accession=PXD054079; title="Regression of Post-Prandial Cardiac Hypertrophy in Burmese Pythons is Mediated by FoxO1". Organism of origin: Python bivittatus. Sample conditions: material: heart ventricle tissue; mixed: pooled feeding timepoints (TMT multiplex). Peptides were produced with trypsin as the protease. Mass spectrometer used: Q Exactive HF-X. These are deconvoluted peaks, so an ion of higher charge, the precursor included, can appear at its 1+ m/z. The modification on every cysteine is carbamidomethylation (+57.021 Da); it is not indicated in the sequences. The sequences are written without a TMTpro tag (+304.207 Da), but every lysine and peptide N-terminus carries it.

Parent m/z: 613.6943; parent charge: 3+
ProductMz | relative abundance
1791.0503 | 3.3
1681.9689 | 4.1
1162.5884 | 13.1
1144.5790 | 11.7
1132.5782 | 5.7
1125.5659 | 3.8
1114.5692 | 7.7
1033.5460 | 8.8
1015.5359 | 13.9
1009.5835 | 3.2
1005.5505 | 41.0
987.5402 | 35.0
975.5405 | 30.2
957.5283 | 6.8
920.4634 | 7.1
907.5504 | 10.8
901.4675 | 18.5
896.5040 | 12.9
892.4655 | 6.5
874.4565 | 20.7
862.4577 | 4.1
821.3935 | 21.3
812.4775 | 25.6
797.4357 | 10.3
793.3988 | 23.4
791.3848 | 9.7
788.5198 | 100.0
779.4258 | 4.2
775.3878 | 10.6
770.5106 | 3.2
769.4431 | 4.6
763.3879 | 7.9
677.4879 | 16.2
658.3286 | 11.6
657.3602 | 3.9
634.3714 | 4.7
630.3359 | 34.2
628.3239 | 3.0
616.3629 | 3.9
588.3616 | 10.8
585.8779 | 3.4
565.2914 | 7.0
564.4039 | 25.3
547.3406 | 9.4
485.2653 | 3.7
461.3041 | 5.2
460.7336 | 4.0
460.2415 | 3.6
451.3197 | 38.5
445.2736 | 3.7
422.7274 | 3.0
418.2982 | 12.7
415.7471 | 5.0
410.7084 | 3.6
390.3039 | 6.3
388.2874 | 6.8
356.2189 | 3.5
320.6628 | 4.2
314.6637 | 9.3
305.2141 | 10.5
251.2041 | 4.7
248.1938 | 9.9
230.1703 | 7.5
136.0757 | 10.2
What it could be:
* IESYVIELLK + an aluminium ion in place of three protons (+23.958 Da) (site open) | 0.90
Taxon: Python bivittatus
Explained peaks: 136.08 -> imm. Y; 305.21 -> tag ion; 390.30 -> a1; 415.75 -> y4^2; 418.30 -> b1; 451.32 -> y1; 547.34 -> b2; 564.40 -> y2; 616.36 -> b3-H2O; 634.37 -> b3; 677.49 -> y3; 769.44 -> a4; 779.43 -> b4-H2O; 797.44 -> b4; 812.48 -> y4-H2O; 896.50 -> b5; 1009.58 -> b6; 1144.58 -> b7-H2O; 1162.59 -> b7